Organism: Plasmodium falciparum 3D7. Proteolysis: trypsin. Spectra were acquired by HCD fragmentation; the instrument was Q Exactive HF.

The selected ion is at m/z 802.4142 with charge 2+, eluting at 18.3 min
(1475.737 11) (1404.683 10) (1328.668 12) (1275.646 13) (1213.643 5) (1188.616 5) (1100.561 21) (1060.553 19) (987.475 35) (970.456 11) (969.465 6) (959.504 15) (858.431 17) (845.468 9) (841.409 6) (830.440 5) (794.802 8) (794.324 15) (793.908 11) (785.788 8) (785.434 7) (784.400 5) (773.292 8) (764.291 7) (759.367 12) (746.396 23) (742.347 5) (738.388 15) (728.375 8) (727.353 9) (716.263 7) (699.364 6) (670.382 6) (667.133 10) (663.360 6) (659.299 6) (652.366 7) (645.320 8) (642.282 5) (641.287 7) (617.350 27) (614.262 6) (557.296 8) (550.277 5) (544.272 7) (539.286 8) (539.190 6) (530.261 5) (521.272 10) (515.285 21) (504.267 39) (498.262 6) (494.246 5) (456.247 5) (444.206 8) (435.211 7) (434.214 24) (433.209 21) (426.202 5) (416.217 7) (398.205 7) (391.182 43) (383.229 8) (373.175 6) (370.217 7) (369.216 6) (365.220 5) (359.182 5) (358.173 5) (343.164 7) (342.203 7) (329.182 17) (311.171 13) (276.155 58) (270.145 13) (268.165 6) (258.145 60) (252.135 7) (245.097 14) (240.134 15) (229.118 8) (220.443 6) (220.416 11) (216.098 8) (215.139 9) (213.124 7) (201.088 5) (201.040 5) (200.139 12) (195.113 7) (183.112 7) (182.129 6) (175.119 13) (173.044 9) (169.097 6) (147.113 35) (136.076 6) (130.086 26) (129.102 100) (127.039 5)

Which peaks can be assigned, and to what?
{"y1-H2O": 129.102, "y1-NH3": 130.086, "y1": 147.113, "b2-H2O": 182.129, "b2-NH3": 183.112, "b2": 200.139, "int(AE)": 201.088, "int(SQ)": 216.098, "int(VE)": 229.118, "y2-H2O": 258.145, "y2": 276.155, "b3-H2O": 311.171, "b3": 329.182, "int(VEI)": 342.203, "int(NVE)": 343.164, "y3-H2O": 373.175, "y3": 391.182, "b4-H2O": 398.205, "b4": 416.217, "int(TNVE)": 444.206, "int(NVEI)": 456.247, "b9(2+)": 494.246, "y4": 504.267, "b5": 544.272, "y5": 617.350, "b6": 645.320, "y6": 746.396, "b7": 759.367, "precursor-NH3(2+)": 793.908, "a8": 830.440, "b8-NH3": 841.409, "y7": 845.468, "b8": 858.431, "y8": 959.504, "b9-H2O": 969.465, "b9-NH3": 970.456, "b9": 987.475, "y9": 1060.553, "b10": 1100.561, "y10": 1188.616, "b11": 1213.643, "y11": 1275.646, "b12": 1328.668, "y12": 1404.683, "y13": 1475.737}

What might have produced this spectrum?
KAESQTNVEILDEK
ID confidence: very strong, 99%
Other possibilities: none found